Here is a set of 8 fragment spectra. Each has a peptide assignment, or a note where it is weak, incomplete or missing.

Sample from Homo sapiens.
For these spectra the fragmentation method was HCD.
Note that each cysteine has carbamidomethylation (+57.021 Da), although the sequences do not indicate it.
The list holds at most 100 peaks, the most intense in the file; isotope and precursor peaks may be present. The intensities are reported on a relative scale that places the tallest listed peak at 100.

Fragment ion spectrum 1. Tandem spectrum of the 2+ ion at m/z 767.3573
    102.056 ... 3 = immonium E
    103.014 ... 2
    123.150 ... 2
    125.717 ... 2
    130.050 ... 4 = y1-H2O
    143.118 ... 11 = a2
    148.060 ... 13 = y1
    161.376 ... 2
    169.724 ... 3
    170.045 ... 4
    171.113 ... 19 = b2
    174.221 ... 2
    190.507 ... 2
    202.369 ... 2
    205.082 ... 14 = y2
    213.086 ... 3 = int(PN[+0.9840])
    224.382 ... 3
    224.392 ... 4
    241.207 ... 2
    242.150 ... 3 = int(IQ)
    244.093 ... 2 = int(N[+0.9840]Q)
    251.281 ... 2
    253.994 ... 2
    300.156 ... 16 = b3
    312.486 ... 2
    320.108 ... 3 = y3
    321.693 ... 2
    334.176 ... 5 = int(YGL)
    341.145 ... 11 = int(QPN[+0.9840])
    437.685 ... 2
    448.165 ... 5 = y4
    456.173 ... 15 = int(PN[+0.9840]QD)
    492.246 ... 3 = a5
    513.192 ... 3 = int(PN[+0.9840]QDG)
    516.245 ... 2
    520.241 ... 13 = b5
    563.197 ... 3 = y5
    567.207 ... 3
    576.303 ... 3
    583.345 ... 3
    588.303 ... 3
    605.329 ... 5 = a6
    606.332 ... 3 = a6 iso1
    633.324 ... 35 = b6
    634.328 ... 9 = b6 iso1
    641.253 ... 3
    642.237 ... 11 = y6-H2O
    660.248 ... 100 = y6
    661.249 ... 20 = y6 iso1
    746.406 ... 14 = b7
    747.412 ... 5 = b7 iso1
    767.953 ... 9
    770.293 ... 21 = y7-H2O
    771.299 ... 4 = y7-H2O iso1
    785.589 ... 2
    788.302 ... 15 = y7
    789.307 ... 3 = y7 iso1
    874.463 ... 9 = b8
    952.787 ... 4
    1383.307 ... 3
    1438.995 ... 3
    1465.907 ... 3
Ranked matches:
1) AVEYGLIQPN[+0.9840]QDGE [0.95]
Elemental formula: C66H100N16O26; Bond coverage: 11 of 13; Protein's organism: Homo sapiens; Observed mass: 1532.700 Da

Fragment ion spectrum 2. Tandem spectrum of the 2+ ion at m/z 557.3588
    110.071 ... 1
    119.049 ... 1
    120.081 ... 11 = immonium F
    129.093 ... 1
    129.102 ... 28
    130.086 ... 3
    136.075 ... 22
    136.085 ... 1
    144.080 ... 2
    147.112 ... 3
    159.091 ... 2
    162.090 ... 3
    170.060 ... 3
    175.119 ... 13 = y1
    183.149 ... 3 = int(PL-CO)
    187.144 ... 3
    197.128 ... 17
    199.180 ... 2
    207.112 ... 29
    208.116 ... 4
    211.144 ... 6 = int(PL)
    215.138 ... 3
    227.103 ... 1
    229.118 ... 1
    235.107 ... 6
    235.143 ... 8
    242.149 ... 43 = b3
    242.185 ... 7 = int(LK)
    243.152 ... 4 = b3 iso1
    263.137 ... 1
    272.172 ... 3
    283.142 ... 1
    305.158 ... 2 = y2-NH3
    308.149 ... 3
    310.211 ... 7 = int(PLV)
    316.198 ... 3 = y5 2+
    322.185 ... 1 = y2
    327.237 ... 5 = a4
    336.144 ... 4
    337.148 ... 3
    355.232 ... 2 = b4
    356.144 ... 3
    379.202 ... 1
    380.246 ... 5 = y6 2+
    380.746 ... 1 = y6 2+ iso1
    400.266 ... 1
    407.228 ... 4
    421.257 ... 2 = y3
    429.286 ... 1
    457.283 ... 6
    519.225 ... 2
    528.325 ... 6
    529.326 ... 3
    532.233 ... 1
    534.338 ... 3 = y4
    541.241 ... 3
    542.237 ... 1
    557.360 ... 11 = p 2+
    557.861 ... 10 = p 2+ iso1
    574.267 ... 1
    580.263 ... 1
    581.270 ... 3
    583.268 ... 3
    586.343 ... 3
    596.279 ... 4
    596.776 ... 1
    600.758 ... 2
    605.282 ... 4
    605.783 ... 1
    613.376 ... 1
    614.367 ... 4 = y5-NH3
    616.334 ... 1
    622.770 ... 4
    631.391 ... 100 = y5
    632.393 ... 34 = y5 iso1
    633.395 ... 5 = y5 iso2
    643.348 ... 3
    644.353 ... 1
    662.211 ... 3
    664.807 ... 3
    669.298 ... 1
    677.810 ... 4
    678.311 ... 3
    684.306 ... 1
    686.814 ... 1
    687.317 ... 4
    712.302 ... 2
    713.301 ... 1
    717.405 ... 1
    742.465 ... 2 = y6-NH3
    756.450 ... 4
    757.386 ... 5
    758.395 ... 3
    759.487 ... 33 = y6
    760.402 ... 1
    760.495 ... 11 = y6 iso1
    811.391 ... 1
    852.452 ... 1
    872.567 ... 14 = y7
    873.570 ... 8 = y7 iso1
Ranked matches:
1) GALLKPLVFR [0.99]
Elemental formula: C54H92N14O11; Bond coverage: 7 of 9; Protein's organism: Homo sapiens; Observed mass: 1112.703 Da

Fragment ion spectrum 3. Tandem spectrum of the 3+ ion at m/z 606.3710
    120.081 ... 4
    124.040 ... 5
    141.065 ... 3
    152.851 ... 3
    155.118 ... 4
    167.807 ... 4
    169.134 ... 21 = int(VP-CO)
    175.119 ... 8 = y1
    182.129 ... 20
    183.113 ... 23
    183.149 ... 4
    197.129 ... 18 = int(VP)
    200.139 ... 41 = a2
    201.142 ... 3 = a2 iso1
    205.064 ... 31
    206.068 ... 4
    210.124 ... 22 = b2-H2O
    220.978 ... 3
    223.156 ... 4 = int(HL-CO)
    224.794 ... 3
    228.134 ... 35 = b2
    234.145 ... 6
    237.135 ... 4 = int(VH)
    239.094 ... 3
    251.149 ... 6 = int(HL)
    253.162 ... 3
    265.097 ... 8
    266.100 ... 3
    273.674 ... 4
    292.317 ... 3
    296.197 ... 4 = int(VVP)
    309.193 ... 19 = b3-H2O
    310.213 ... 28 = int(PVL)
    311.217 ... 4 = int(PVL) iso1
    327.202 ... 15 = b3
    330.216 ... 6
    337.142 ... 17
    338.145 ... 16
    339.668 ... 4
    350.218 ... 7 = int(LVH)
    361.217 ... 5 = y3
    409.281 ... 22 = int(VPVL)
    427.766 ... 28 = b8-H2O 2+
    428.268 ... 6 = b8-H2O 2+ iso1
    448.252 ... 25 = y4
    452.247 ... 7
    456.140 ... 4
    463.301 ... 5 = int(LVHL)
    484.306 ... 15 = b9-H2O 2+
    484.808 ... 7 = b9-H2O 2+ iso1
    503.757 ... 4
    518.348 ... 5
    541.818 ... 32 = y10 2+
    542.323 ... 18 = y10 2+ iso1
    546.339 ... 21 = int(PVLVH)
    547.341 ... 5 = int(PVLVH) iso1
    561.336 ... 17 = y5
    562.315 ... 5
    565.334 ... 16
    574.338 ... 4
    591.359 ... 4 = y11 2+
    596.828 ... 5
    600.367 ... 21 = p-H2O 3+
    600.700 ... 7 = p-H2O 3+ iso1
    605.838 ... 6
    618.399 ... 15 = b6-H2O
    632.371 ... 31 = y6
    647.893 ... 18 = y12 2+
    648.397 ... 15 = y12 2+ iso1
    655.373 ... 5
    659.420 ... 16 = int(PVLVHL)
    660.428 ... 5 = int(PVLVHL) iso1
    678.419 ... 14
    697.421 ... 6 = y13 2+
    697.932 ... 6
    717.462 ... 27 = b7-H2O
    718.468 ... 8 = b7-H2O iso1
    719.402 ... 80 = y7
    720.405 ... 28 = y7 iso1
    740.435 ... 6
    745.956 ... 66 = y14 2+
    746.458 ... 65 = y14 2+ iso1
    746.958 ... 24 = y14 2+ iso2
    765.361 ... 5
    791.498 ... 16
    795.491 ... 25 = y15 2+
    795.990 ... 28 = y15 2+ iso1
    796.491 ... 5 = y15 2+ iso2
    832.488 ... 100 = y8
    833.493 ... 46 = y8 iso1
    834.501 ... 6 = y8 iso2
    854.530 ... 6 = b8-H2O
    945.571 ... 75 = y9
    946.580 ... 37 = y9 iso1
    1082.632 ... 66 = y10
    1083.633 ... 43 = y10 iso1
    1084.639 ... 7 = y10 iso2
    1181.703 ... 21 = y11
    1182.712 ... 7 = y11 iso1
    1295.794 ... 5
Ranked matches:
1) QVVPVLVHLLSAISSVR [0.99]
Elemental formula: C83H145N23O22; Bond coverage: 14 of 16; Protein's organism: Homo sapiens; Observed mass: 1816.091 Da

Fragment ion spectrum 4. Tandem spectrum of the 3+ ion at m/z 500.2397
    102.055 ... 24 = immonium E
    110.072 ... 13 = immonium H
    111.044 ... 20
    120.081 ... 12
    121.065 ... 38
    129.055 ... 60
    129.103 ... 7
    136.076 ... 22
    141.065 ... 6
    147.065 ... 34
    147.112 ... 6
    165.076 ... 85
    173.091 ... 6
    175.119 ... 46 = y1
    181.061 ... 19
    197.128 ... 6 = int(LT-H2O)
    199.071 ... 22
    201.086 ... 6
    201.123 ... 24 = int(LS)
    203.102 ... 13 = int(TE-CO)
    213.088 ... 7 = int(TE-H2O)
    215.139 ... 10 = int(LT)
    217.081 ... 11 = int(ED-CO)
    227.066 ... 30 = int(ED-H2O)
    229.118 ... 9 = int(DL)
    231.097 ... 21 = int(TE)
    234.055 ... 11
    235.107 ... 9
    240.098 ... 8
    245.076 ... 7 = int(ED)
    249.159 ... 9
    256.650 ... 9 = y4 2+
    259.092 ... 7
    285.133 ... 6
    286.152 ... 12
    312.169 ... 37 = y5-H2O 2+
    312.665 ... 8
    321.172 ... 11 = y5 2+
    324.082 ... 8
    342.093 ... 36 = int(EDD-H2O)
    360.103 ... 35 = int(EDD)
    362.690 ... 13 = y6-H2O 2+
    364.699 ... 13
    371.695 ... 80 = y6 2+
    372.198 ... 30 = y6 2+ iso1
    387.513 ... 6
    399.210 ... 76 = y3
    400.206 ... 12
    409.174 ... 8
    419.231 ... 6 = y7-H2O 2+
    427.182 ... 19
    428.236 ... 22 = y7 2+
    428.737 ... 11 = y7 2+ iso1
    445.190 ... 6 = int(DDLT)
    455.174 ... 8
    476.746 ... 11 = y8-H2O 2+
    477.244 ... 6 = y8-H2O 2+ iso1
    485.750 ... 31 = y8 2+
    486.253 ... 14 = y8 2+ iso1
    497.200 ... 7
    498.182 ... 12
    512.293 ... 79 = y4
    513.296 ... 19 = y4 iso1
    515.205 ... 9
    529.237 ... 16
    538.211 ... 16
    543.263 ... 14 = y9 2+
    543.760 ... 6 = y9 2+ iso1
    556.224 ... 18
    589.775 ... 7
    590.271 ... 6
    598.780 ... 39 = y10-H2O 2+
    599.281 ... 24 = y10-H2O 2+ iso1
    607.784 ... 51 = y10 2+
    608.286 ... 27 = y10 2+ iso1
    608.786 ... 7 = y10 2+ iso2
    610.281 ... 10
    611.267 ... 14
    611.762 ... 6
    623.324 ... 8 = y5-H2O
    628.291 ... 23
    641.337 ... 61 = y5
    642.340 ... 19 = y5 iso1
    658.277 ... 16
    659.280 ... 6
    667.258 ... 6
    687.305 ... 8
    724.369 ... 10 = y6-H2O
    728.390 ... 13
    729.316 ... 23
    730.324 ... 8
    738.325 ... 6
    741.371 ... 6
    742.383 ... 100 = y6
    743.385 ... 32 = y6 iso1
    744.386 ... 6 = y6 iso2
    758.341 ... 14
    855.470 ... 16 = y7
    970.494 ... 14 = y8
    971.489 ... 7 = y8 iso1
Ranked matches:
1) [+42.0106]-NKEDDLTELSHR [0.90]
Elemental formula: C61H99N19O25; Bond coverage: 9 of 11; Protein's organism: Homo sapiens; Observed mass: 1497.697 Da

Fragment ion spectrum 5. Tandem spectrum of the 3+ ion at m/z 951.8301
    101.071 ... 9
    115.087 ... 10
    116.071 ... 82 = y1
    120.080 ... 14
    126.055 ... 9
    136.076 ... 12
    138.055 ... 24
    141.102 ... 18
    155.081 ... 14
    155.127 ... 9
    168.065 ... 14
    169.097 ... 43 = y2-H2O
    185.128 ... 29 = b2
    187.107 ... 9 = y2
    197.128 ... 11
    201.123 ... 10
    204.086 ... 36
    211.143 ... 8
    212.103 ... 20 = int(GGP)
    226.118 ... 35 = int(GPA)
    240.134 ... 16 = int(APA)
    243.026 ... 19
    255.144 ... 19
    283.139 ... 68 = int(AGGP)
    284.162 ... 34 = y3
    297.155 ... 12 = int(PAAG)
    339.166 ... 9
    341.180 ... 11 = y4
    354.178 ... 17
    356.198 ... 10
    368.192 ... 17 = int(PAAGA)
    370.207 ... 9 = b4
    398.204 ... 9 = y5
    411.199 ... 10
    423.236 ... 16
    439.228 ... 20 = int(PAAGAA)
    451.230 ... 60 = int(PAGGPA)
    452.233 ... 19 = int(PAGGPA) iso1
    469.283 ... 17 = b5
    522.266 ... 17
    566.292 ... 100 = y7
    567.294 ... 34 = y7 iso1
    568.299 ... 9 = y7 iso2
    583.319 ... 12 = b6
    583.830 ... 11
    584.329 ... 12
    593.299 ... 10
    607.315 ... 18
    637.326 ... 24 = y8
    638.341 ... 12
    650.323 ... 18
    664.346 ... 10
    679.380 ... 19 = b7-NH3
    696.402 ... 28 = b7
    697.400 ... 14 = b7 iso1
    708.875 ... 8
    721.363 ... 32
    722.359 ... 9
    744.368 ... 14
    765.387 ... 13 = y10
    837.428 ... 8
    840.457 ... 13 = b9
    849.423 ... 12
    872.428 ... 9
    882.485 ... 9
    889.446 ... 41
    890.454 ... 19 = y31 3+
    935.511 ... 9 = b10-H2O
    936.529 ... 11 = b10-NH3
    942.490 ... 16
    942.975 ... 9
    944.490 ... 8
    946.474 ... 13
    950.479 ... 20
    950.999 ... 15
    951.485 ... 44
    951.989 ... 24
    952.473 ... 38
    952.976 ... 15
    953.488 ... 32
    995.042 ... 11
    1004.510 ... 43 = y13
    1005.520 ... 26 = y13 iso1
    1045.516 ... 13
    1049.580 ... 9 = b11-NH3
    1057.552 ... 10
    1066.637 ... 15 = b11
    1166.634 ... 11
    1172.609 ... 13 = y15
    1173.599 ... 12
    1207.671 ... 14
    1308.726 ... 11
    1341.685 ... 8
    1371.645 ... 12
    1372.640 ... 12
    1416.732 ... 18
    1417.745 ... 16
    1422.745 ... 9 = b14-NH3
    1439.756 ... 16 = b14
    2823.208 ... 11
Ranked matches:
1) ALANVNIGSLICNVGAGGPAPAAGAAPAGGPAP [0.99]
Elemental formula: C123H201N37O39S; Bond coverage: 18 of 32; Protein's organism: Homo sapiens; Observed mass: 2852.468 Da

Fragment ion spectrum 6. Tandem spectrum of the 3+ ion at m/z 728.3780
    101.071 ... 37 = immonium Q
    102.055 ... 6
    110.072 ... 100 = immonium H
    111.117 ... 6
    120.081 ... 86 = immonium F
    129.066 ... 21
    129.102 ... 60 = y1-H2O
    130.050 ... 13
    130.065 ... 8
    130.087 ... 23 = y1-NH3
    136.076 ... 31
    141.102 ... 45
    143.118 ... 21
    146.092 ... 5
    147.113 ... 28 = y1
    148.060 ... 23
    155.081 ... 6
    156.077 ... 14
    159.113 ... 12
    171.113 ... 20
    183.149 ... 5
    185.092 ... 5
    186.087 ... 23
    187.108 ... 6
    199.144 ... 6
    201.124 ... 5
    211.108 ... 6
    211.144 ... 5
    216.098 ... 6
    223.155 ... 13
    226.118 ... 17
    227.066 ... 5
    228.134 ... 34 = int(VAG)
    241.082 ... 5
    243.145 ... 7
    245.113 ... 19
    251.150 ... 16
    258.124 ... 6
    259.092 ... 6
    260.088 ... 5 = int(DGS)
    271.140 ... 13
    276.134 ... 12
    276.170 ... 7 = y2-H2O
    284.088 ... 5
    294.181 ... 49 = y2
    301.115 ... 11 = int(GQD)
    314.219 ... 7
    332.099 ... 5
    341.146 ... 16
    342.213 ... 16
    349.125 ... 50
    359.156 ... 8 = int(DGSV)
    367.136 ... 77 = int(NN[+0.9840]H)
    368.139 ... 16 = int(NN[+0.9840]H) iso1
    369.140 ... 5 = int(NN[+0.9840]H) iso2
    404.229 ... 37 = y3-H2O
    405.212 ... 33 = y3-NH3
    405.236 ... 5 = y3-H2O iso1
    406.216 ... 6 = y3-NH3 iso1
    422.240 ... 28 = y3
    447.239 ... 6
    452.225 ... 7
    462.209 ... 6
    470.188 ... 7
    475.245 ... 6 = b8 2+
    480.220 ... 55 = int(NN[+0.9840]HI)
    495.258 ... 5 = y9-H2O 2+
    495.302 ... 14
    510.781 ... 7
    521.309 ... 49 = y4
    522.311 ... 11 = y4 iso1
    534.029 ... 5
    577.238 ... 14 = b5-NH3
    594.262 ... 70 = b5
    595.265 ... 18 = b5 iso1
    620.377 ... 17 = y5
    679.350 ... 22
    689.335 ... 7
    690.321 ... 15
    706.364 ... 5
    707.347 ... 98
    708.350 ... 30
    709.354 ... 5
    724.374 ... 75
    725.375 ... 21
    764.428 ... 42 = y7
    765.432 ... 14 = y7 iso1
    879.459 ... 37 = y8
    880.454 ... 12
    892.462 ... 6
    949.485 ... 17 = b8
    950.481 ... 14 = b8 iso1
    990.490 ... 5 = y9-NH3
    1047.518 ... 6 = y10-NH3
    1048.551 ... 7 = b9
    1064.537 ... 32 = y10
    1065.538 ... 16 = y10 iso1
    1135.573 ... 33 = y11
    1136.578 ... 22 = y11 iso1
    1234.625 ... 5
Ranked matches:
1) NNN[+0.9840]HINLKVAGQDGSVVQFK [0.40]
2) NN[+0.9840]NHINLKVAGQDGSVVQFK [0.35]
3) N[+0.9840]NNHINLKVAGQDGSVVQFK [0.20]
Too few site-determining ions to place the modification firmly.
Protein's organism: Homo sapiens; Observed mass: 2182.112 Da

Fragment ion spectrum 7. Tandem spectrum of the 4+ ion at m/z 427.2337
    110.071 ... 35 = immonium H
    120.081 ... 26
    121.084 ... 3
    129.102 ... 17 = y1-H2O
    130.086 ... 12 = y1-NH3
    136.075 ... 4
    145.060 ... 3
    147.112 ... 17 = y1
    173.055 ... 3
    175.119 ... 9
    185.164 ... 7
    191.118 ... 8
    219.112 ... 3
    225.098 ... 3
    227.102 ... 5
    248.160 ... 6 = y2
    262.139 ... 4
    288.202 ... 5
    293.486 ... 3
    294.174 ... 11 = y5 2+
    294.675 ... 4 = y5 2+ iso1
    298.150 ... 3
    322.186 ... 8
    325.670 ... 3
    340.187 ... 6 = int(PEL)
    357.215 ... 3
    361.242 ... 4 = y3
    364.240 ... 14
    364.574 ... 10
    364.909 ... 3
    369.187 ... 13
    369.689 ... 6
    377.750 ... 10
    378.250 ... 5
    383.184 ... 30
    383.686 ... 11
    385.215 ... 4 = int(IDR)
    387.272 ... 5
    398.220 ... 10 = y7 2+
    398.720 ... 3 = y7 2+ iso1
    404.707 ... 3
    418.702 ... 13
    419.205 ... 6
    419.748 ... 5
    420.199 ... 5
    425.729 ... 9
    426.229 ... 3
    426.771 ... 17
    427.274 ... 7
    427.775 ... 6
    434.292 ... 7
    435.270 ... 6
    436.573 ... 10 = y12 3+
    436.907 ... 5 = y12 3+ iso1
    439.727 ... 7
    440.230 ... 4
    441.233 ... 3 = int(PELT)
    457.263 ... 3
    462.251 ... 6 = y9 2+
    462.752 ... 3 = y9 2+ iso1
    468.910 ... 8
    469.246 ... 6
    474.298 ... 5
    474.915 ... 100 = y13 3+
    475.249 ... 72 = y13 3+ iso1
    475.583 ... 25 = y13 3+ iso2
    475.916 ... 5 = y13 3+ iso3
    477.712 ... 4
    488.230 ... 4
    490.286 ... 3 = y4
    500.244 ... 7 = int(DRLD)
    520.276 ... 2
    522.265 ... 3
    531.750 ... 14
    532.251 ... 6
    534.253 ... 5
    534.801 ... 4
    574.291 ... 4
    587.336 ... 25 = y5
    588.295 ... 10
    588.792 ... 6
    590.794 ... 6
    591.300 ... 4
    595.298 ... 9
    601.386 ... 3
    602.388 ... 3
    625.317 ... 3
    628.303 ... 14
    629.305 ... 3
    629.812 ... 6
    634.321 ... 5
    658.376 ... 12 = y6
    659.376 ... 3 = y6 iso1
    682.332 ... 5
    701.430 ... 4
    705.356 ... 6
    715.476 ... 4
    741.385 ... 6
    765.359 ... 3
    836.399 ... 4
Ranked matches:
1) [+42.0106]-KIDRLDGAHAPELTK [0.98]
Elemental formula: C74H124N22O24; Bond coverage: 10 of 14; Protein's organism: Homo sapiens; Observed mass: 1704.906 Da

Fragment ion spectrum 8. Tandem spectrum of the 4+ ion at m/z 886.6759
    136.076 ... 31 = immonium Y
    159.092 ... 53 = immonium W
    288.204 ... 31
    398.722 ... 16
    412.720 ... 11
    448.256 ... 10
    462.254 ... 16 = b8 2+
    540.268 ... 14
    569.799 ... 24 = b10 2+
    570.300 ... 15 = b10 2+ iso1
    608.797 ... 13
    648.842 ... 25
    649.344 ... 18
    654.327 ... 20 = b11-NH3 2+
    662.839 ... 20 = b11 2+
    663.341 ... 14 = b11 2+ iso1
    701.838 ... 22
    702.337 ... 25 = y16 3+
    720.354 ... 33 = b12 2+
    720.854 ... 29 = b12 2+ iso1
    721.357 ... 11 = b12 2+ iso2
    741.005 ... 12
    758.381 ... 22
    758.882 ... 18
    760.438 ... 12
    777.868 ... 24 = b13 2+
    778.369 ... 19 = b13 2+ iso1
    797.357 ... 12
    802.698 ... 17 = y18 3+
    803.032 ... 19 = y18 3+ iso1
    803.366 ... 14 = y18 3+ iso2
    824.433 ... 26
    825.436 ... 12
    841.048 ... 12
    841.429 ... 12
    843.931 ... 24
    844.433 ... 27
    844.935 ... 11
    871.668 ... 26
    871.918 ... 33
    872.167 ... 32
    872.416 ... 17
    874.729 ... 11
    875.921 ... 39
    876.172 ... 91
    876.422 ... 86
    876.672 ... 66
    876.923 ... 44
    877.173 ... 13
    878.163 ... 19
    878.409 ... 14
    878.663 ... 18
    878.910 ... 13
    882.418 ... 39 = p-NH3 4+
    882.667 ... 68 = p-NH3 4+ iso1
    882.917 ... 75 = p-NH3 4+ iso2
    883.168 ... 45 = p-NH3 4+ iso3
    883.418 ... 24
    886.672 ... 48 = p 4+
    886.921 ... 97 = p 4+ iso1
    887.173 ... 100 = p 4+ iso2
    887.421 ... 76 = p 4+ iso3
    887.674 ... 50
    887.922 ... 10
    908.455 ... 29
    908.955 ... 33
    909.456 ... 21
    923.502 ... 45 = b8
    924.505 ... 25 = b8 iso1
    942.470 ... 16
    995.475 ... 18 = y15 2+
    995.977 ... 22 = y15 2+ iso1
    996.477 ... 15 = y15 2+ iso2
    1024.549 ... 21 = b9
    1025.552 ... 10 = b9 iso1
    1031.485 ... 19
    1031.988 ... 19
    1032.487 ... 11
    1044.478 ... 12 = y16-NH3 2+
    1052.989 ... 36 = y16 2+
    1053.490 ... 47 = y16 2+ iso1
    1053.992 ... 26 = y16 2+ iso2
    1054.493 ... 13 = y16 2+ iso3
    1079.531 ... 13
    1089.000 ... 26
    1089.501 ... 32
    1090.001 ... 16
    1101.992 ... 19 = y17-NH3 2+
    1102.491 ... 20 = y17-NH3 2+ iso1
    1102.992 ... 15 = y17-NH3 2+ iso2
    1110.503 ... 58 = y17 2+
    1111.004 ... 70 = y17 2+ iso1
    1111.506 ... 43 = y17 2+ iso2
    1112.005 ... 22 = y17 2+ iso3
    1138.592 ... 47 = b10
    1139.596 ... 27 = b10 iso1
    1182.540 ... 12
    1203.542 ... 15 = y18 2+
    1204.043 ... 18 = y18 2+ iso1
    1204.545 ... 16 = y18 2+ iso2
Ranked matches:
1) YPIEHGIITNWDDMEKIWHHSFYN[+0.9840]ELRV [0.85]
2) YPIEHGIITNWDDMEKIWHHSFYNELR[+0.9840]V [0.05]
Too few site-determining ions to place the modification firmly.
Elemental formula: C164H231N41O46S; Bond coverage: 6 of 27; Observed mass: 3542.674 Da